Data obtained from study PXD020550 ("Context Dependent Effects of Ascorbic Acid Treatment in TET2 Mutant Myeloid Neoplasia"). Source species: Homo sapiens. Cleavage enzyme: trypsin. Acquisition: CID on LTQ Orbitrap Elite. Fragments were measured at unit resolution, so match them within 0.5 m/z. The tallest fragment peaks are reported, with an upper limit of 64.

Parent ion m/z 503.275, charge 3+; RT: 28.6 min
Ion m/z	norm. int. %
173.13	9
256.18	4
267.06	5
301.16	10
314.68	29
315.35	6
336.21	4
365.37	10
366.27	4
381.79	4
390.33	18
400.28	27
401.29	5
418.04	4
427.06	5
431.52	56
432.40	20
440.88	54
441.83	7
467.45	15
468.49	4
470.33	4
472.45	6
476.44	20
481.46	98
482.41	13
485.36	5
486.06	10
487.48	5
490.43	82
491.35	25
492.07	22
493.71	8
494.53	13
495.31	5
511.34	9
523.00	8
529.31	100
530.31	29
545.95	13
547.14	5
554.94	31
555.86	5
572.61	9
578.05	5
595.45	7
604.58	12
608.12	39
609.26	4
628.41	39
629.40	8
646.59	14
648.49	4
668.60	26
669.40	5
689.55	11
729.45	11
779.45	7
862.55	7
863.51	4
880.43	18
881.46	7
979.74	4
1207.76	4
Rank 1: VVHASDK(ac)TVEVKPG, firm, 99%
Theoretical neutral mass: 1506.8042 Da
Intensity explained: 65%
Bonds covered: 7 of 13
From protein: Histone acetyltransferase p300 (EP300, Q09472)
Location: 1325-1338
Order taken from the database: V1-H3, A4-K7, P13-G14
Explained peaks: 529.31 y5, 481.46 b9-H2O²⁺, 490.43 b9²⁺, 440.88 b8²⁺, 628.41 y6, 554.94 b10²⁺, 530.31 y5 iso1, 314.68 y6²⁺, 400.28 y4, 668.60 b12²⁺, 880.43 b8, 390.33 b7²⁺, 646.59 y12-H2O²⁺, 545.95 b10-H2O²⁺, 604.58 b11²⁺, 729.45 y7, 365.37 y7²⁺, 301.16 y3, 511.34 y5-H2O, 173.13 y2, 629.40 y6 iso1, 881.46 b8 iso1, 862.55 b8-H2O, 779.45 b7, 595.45 b11-H2O²⁺, 401.29 y4 iso1, 863.51 b8-H2O iso1, 336.21 b3, 1207.76 b11